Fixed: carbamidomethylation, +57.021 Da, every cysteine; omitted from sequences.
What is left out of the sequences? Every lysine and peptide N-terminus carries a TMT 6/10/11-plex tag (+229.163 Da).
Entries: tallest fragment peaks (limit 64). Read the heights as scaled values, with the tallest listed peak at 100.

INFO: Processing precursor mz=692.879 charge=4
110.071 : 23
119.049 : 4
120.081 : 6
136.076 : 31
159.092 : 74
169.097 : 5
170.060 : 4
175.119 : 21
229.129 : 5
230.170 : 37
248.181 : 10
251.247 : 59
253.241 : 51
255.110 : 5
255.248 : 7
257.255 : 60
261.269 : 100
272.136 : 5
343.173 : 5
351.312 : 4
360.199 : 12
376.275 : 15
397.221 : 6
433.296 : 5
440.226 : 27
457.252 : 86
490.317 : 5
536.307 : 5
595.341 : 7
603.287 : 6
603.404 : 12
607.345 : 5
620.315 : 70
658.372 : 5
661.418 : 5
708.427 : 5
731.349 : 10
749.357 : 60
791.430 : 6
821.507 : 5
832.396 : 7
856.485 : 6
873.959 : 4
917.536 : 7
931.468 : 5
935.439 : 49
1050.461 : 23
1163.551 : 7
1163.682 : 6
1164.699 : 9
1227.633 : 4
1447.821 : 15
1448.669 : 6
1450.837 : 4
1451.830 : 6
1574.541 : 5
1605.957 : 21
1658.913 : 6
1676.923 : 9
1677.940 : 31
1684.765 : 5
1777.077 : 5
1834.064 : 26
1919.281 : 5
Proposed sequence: KNKFDGLDLDWEYPANR
Est. probability: 99%
Competing matches: none in contention
Modifications: only the fixed ones | Formula: C118[13C]12H197N28[15N]3O35 | Calculated monoisotopic mass: 2767.4902 Da | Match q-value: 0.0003 | From protein: Chitinase (MGAL_10B011219, A0A8B6E560) | Species: Mytilus galloprovincialis | Order taken from the database: K1-F4, G6-D8, A15-N16
Marked peaks: 457.252 = y4 | 159.092 = immonium W | 620.315 = y5 | 749.357 = y6 | 935.439 = y7 | 230.170 = intact tag | 136.076 = immonium Y | 440.226 = y4-NH3 | 1834.064 = b10 | 1050.461 = y8 | 175.119 = y1 | 1605.957 = b8 | 360.199 = y3 | 603.404 = b4^2 | 731.349 = y6-H2O | 1163.551 = y9 | 917.536 = b10^2 | 1448.669 = y12 | 603.287 = y5-NH3 | 120.081 = immonium F | 272.136 = y2-NH3 | 343.173 = y3-NH3 | 169.097 = int(PA) | 229.129 = y4^2

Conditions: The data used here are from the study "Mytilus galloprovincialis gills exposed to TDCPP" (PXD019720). The sample originates from Mytilus galloprovincialis. The sample: run type: fraction series; material: gills; mixed conditions: control, solvent control (acetone) and TDCPP 10 µg/L at 7 and 28 days; extract: high pH reversed-phase peptide fraction; fraction: fraction 6. Protein cleavage by trypsin. The data come from LTQ Orbitrap Elite.